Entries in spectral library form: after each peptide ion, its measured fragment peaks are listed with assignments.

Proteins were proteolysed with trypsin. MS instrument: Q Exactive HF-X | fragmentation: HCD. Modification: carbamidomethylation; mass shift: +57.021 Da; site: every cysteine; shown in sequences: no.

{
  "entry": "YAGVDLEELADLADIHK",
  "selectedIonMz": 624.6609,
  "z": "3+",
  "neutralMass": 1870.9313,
  "mass": [102.056, 110.073, 117.072, 119.051, 120.083, 129.104, 130.088, 133.088, 134.099, 136.078, 141.104, 147.115, 155.072, 157.099, 160.078, 177.115, 187.110, 199.183, 201.126, 207.116, 219.152, 222.152, 228.139, 229.122, 235.111, 243.136, 247.146, 259.096, 266.165, 272.128, 284.175, 291.174, 292.133, 300.158, 300.951, 304.164, 312.159, 343.163, 358.165, 363.207, 372.182, 385.212, 397.262, 487.209, 506.232, 512.290, 514.257, 583.327, 615.346, 629.406, 696.416, 771.465, 804.469, 805.477, 811.441, 819.432, 877.402, 882.478, 914.550, 918.558, 995.556, 1001.577, 1124.604, 1253.660],
  "rel_int": [78, 66, 118, 48, 327, 138, 85, 209, 242, 999, 79, 108, 49, 47, 106, 56, 58, 84, 113, 631, 378, 54, 64, 92, 322, 54, 135, 66, 97, 177, 178, 617, 121, 65, 100, 47, 96, 56, 61, 81, 69, 52, 133, 64, 68, 113, 47, 185, 81, 95, 153, 65, 75, 104, 294, 52, 88, 367, 91, 70, 144, 251, 153, 98],
  "label": ["imm E", "imm H", "", "", "", "y1-H2O", "y1-NH3", "", "", "imm Y", "", "y1", "", "int(GV)", "", "", "", "", "int(DL-CO)", "a2", "", "", "int(AGV)", "int(DL)", "b2", "int(LE)", "", "int(EE)", "y2-H2O", "int(GVD)", "y2", "", "b3", "int(LAD)", "", "", "", "int(AGVD)", "int(DLE)", "", "int(LEE)", "int(GVDL)", "y3", "int(DLEE)", "b5", "y4", "", "y5", "", "", "y6", "", "", "", "y7", "y15^2+", "b8", "y8", "", "", "y9", "", "y10", "y11"]
}
Estimated probability: 0.99

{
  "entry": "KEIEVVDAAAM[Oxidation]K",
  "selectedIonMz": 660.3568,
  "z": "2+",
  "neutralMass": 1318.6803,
  "mass": [129.104, 136.078, 147.115, 171.115, 175.122, 187.147, 212.044, 214.039, 215.142, 219.084, 230.153, 236.044, 238.040, 240.137, 258.148, 267.120, 277.089, 294.151, 300.933, 303.183, 318.153, 359.170, 365.189, 371.235, 376.159, 385.094, 416.268, 436.229, 443.267, 447.197, 500.282, 502.254, 504.282, 507.266, 517.315, 546.263, 599.348, 617.350, 619.354, 619.846, 622.293, 628.357, 643.363, 644.346, 645.378, 651.838, 721.364, 756.429, 773.438, 780.400, 813.451, 820.435, 872.508, 873.524, 885.486, 934.507, 949.477, 955.518, 998.563, 1001.550, 1026.569, 1062.561, 1127.612, 1191.615],
  "rel_int": [999, 311, 194, 104, 379, 135, 431, 183, 111, 86, 85, 780, 351, 403, 171, 85, 174, 152, 91, 131, 112, 129, 123, 164, 88, 280, 87, 91, 96, 221, 100, 92, 91, 196, 163, 85, 156, 108, 86, 112, 149, 847, 273, 227, 217, 86, 229, 148, 504, 88, 98, 184, 237, 119, 141, 101, 193, 101, 203, 269, 95, 297, 115, 150],
  "label": ["y1-H2O", "", "y1", "", "", "", "", "", "", "", "a2", "", "", "b2-H2O", "b2", "", "", "y2", "", "", "", "", "y3", "b3", "", "", "", "y4", "y5-CH4SO", "", "b4", "", "", "y5", "", "", "b5", "", "", "", "y6", "parent-CH4SO^2+", "", "", "", "parent-NH3^2+", "y7", "y8-CH4SO", "", "", "b7", "y8", "", "", "", "", "y9", "b9", "a10", "", "b10", "y10", "y11-CH4SO", "y11"]
}
Estimated probability: 0.99

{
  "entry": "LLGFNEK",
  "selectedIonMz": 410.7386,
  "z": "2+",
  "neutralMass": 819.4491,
  "mass": [115.088, 120.083, 129.104, 130.088, 147.115, 173.131, 175.121, 177.105, 185.167, 197.131, 199.183, 205.100, 216.102, 217.140, 218.153, 219.152, 226.086, 226.158, 227.179, 233.168, 240.138, 244.096, 244.169, 246.159, 247.148, 248.150, 258.148, 260.201, 276.161, 300.919, 300.962, 319.144, 333.180, 337.155, 353.186, 354.191, 355.165, 373.176, 378.135, 390.203, 403.168, 420.193, 431.161, 432.226, 448.190, 449.182, 520.247, 537.274, 545.314, 559.260, 561.271, 565.314, 572.355, 573.360, 574.359, 576.284, 577.271, 579.343, 594.296, 595.292, 673.355, 678.402, 690.357, 707.383],
  "rel_int": [23, 261, 126, 51, 126, 15, 15, 46, 14, 35, 999, 82, 14, 27, 69, 75, 23, 15, 163, 14, 22, 80, 112, 28, 19, 20, 69, 18, 93, 29, 13, 82, 38, 17, 23, 24, 30, 85, 39, 148, 17, 31, 31, 29, 53, 19, 13, 60, 14, 29, 19, 31, 15, 34, 38, 16, 44, 29, 972, 459, 26, 19, 15, 306],
  "label": ["", "imm F", "y1-H2O", "y1-NH3", "y1", "", "", "int(GF-CO)", "", "", "a2", "int(GF)", "int(NE-CO)", "", "", "", "int(NE-H2O)", "", "b2", "", "", "int(NE)", "", "", "", "", "y2-H2O", "", "y2", "", "", "int(GFN)", "", "", "", "y6^2+", "", "y3-NH3", "", "y3", "", "", "", "int(LGFN)", "int(GFNE)", "", "y4-NH3", "y4", "b5", "", "", "", "", "", "", "y5-H2O", "y5-NH3", "", "y5", "", "", "", "y6-NH3", "y6"]
}
Estimated probability: 0.99

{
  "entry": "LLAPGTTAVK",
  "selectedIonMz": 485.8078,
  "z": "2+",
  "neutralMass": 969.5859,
  "mass": [102.057, 110.073, 113.073, 116.072, 120.083, 129.104, 130.088, 136.078, 141.068, 141.104, 143.084, 143.120, 147.115, 158.095, 161.094, 169.099, 171.115, 175.121, 183.152, 185.167, 186.090, 189.090, 199.111, 199.183, 211.147, 213.162, 227.178, 237.126, 261.159, 278.157, 298.217, 310.217, 328.197, 337.202, 362.210, 367.083, 372.210, 372.722, 376.155, 379.201, 392.755, 394.162, 410.207, 421.225, 428.218, 475.295, 492.291, 527.291, 531.294, 574.363, 576.345, 598.328, 621.336, 655.390, 660.339, 673.397, 686.380, 687.453, 744.435, 757.393, 784.393, 784.508, 801.412, 857.523],
  "rel_int": [200, 100, 68, 195, 64, 245, 95, 294, 131, 73, 205, 147, 218, 491, 190, 61, 71, 68, 320, 112, 159, 117, 58, 999, 216, 60, 947, 51, 53, 123, 111, 109, 55, 592, 111, 513, 58, 102, 50, 206, 399, 52, 68, 134, 118, 139, 109, 102, 105, 316, 167, 60, 148, 51, 58, 862, 76, 136, 607, 87, 223, 198, 52, 73],
  "label": ["", "", "", "", "", "y1-H2O", "y1-NH3", "", "", "", "", "", "y1", "", "", "", "", "", "", "", "", "", "", "a2", "", "", "b2", "", "", "", "b3", "", "y7-H2O^2+", "y7^2+", "", "", "", "y8^2+", "", "", "", "", "", "", "int(PGTTA)", "", "", "int(PGTTAV)", "", "", "y6", "", "", "y7-H2O", "", "y7", "", "", "y8", "", "", "", "", "y9"]
}
Estimated probability: 0.98

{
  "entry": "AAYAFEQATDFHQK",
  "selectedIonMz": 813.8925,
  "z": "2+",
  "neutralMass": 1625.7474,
  "mass": [115.088, 120.083, 136.078, 143.083, 147.115, 191.120, 207.115, 219.116, 235.111, 249.126, 251.105, 257.164, 258.149, 261.127, 266.129, 274.191, 275.172, 277.122, 290.153, 306.149, 334.144, 348.159, 349.192, 350.140, 361.192, 377.187, 382.180, 405.177, 408.197, 412.236, 453.219, 479.234, 490.234, 496.261, 524.258, 543.260, 552.266, 559.307, 608.278, 625.803, 653.302, 661.320, 674.335, 689.365, 700.316, 742.854, 765.361, 775.382, 805.391, 828.394, 829.364, 846.421, 956.469, 957.448, 974.482, 1068.485, 1085.517, 1086.502, 1103.526, 1177.577, 1233.575, 1246.584, 1250.596, 1321.634],
  "rel_int": [59, 167, 999, 77, 104, 62, 84, 92, 183, 73, 48, 80, 101, 143, 51, 100, 123, 88, 54, 935, 61, 64, 142, 47, 88, 454, 68, 52, 80, 266, 68, 129, 52, 116, 127, 50, 47, 315, 49, 126, 84, 156, 154, 53, 68, 140, 116, 313, 49, 49, 49, 462, 58, 265, 287, 47, 127, 71, 492, 60, 57, 66, 515, 227],
  "label": ["a2", "imm F", "imm Y", "b2", "y1", "int(AF-CO)", "int(AY-CO)", "int(AF)", "int(AY)", "int(FE-CO)", "", "y2-H2O", "y2-NH3", "", "int(HQ)", "", "y2", "int(FE)", "", "b3", "", "int(AFE)", "a4", "", "", "b4", "int(YAF)", "", "", "y3", "int(AYAF)", "y8-NH3^2+", "", "a5", "b5", "y9-H2O^2+", "y9^2+", "y4", "", "y10^2+", "b6", "y11^2+", "y5", "", "", "y12^2+", "", "y6", "", "", "", "y7", "y8-H2O", "y8-NH3", "y8", "b10", "y9-H2O", "y9-NH3", "y9", "", "y10-NH3", "", "y10", "y11"]
}
Estimated probability: 0.99